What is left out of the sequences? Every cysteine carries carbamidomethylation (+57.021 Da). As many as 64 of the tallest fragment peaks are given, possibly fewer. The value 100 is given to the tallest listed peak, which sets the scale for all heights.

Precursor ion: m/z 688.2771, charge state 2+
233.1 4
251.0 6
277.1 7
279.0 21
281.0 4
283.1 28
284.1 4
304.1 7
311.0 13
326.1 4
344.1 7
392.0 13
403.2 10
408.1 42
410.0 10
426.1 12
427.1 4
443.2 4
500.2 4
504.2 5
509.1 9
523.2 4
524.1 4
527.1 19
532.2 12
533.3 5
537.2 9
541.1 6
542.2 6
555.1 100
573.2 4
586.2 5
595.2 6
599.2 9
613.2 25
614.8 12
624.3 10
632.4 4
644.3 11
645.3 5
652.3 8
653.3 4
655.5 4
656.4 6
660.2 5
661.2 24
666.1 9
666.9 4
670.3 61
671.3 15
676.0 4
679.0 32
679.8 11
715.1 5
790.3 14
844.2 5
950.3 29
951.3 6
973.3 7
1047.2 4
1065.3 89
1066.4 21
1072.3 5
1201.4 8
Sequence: FYDCEEEVER
Conf.: 99%
Modifications: only the fixed ones; Chemical formula: C58H82N14O23S; Monoisotopic mass: 1374.5398 Da; Mass error: -0.1 ppm; Intensity explained: 48%; Bonds covered: 9 of 9; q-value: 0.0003; Precursor neutral mass: 1374.540 Da; Residues the ladder does not order: none
Fragment matches: [(304.1, "y2"), (403.2, "y3"), (532.2, "y4"), (661.2, "y5"), (790.3, "y6"), (950.3, "y7"), (1065.3, "y8"), (614.8, "y9++"), (311.0, "b2"), (426.1, "b3"), (586.2, "b4"), (715.1, "b5"), (844.2, "b6"), (973.3, "b7"), (1072.3, "b8"), (1201.4, "b9"), (644.3, "y5-NH3"), (1047.2, "y8-H2O"), (408.1, "b3-H2O"), (283.1, "a2"), (679.0, "prec-H2O++"), (427.1, "b3 iso1"), (645.3, "y5-NH3 iso1"), (951.3, "y7 iso1"), (1066.4, "y8 iso1")]

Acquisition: Experimental condition: run type: standard; material: synthetic tryptic peptide pool. Spectra were recorded on Orbitrap Fusion ETD using CID fragmentation. Fragment m/z values are accurate only to about 0.5. The sample consists of synthetic peptides.